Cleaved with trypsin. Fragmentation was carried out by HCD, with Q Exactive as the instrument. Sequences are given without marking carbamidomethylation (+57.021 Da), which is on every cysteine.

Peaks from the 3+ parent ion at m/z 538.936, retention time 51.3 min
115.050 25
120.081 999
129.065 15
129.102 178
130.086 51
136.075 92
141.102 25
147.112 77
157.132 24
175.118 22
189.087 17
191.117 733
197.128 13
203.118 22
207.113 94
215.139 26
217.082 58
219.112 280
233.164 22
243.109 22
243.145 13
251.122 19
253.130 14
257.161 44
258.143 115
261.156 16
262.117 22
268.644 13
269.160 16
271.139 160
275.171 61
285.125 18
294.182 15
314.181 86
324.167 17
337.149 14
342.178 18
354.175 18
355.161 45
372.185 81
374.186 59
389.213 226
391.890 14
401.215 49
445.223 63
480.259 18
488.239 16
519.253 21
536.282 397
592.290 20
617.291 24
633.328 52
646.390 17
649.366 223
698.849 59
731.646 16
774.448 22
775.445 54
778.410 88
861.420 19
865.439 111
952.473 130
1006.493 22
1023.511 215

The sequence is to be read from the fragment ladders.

With m/z 538.936 and charge 3+, the precursor has a neutral mass of 1613.786 Da.

y ladder as read from the C-terminus, with water plus a proton (19.018) as the base:
y1 147.112: +128.094 = K
y2 275.171: +128.059 = Q
y3 389.213: +114.042 = N
y4 536.282: +147.069 = F
y5 649.366: +113.084 = L/I
y6 778.410: +129.044 = E
y7 865.439: +87.029 = S
y8 952.473: +87.034 = S
y9 1023.511: +71.038 = A
Going from the last y ion to the whole peptide (MH+): 591.28 = a gap of unknown composition

b series, read from the N-terminus, beginning at a proton (1.007):
b2 219.112: +218.105 = a gap that fits A + F (order open)
b? 592.290: +373.178 = a gap of unknown composition

Together the steps give {218.105}{373.178}ASSELFNQK, with each open stretch written as its mass. L stands for leucine or isoleucine, which have the same mass.

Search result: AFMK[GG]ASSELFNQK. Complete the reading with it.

218.105 = AF (calculated 218.106)
373.178 = MK[GG] (calculated 373.178)
Its calculated mass is 1613.787 Da, and the precursor gives 1613.786.

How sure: 0.99
Assignments: 147.112: y1 | 275.171: y2 | 389.213: y3 | 536.282: y4 | 268.644: y4(2+) | 649.366: y5 | 778.410: y6 | 865.439: y7 | 952.473: y8 | 1023.511: y9 | 633.328: y10(2+) | 698.849: y11(2+) | 219.112: b2 | 592.290: b4 | 129.102: y1-H2O | 130.086: y1-NH3 | 257.161: y2-H2O | 258.143: y2-NH3 | 372.185: y3-NH3 | 519.253: y4-NH3 | 191.117: a2 | 189.087: int(SE-CO) | 217.082: int(SE) | 243.109: int(NQ) | 262.117: int(FN) | 314.181: int(K[GG]A) | 374.186: int(MK[GG]) | 401.215: int(K[GG]AS) | 445.223: int(MK[GG]A) | 120.081: imm F